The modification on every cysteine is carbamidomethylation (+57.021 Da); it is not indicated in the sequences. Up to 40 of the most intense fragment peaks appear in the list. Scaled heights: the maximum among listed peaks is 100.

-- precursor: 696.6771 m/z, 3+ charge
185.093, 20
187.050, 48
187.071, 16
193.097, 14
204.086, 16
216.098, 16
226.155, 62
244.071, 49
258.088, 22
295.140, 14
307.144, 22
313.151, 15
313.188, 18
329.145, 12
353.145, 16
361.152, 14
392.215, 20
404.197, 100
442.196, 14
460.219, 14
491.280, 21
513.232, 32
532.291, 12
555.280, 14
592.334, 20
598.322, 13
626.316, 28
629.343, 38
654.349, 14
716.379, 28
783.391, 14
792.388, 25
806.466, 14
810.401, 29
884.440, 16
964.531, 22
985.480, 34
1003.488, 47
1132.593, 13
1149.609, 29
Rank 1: LPSQEAPSFQGTESPKPCK
Confidence: 99%
Modified residues: only the fixed ones
Chemical formula: C90H142N24O31S
Matched intensity: 52%
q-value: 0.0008
Source protein: Inactive rhomboid protein 2 (RHBDF2, Q6PJF5)
Residues: 164-182
Measured neutral mass: 2087.009 Da
Order not fixed by the main ion series: L1-E5, P7-S8, F9-Q10, G11-E13, C18-K19
Assigned peaks:
internal PSQ-H2O 295.140
y2+ 307.144
internal PSQ 313.151
internal SPK 313.188
internal QEA 329.145
y3+ 404.197
internal PSQE 442.196
internal PSFQ 460.219
internal PSQEA 513.232
y4+ 532.291
b5+ 555.280
a6+ 598.322
b6+ 626.316
y5+ 629.343
y6+ 716.379
b8-H2O+ 792.388
b8+ 810.401
y9-H2O+ 985.480
y9+ 1003.488

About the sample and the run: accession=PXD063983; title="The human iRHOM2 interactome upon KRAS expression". Biological source: Homo sapiens. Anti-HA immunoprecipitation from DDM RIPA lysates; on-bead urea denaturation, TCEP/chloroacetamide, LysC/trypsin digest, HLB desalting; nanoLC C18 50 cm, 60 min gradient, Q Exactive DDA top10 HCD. The digesting enzyme was trypsin. Setup: Q Exactive, HCD.